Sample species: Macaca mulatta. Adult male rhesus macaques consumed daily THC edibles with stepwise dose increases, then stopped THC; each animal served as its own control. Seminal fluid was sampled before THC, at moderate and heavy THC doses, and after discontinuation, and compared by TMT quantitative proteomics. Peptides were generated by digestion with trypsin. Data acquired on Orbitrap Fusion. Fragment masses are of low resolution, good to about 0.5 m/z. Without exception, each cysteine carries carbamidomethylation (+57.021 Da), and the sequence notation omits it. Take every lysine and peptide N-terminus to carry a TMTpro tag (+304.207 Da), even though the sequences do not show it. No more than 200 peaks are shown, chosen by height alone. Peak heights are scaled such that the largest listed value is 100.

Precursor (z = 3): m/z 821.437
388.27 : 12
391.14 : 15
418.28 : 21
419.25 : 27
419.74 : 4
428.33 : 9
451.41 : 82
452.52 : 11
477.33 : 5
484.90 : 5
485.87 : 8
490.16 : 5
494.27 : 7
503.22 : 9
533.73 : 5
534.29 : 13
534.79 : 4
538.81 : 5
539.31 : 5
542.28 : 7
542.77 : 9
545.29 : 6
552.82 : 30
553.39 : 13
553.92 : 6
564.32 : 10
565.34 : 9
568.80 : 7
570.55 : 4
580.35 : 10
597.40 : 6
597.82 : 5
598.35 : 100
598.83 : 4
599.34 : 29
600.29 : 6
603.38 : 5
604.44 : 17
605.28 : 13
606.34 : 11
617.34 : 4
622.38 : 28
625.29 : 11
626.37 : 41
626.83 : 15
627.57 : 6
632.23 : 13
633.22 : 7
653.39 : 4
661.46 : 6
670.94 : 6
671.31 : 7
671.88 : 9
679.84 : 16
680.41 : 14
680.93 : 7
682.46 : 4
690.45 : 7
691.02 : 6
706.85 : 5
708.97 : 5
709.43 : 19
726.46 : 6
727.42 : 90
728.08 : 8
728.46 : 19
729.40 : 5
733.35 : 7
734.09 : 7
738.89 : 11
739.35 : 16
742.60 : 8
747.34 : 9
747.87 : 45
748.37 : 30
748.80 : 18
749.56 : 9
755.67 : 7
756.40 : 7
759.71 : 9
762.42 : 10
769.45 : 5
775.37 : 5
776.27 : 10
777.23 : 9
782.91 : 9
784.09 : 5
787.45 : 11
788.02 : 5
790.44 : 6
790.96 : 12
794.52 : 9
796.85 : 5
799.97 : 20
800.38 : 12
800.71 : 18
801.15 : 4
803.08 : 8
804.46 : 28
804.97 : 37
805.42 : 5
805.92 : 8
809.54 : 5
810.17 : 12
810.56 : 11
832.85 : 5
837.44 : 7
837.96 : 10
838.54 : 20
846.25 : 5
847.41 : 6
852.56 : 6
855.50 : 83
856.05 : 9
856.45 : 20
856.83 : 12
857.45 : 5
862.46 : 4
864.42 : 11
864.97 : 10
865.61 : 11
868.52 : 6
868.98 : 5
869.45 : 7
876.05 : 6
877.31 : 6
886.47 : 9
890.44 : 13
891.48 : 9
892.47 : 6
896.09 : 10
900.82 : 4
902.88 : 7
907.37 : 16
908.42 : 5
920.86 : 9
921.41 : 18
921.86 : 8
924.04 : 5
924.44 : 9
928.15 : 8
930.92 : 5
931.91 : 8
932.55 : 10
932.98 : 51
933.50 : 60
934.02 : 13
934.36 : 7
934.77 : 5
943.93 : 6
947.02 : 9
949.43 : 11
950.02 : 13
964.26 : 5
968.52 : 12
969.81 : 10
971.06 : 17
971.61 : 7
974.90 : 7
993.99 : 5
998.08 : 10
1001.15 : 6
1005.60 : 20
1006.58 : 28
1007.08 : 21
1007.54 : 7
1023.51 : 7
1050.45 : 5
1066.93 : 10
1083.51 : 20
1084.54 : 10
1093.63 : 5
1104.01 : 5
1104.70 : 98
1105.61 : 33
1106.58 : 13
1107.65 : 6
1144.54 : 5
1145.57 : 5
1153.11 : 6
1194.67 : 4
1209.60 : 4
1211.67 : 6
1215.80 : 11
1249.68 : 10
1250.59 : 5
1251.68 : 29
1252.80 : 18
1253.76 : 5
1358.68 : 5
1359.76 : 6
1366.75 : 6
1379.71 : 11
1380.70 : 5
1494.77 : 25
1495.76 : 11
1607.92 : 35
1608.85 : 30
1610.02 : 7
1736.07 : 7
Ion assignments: y1 +K (451.41) | y2 +M[+15.9949] (598.35) | y3 +E (727.42) | y4 +Q (855.50) | y4++ (428.33) | y5 +I (968.52) | y6 +D (1083.51) | y7 +Q (1211.67) | y8 +F (1358.68) | y8++ (679.84) | b1 +L (418.28) | b2 +W (604.44) | b3 +G (661.46) | b4 +T (762.42) | b5 +Q (890.44) | b6 +D (1005.60) | b7 +V (1104.70) | b7++ (552.82) | b8 +F (1251.68) | b8++ (626.37) | b9 +Q (1379.71) | b10 +D (1494.77) | b10++ (747.87) | b11 +I (1607.92) | b11++ (804.46) | b12++ +Q (868.52) | b13++ +E (932.98) | b14++ +M[+15.9949] (1006.58) | y2-H2O (580.35) | y3-H2O (709.43) | y4-H2O (837.44) | y1 M+1 (452.52) | b5 M+1 (891.48) | y6 M+1 (1084.54) | b7 M+1 (1105.61) | b8 M+1 (1252.80) | b9 M+1 (1380.70) | b10 M+1 (1495.76) | b11 M+1 (1608.85)
Suggested sequence: LWGTQDVFQDIQEM[+15.9949]K 99%
Formula: C98[13C]14H174N22[15N]4O33S
Calculated mass: 2461.2808 Da
Backbone bonds with an ion: 14 of 14
From protein: Solute carrier family 2, facilitated glucose transporter member 3 (LOC715795, F7GR02)
Position in protein: 268-282
Observed mass: 2461.289 Da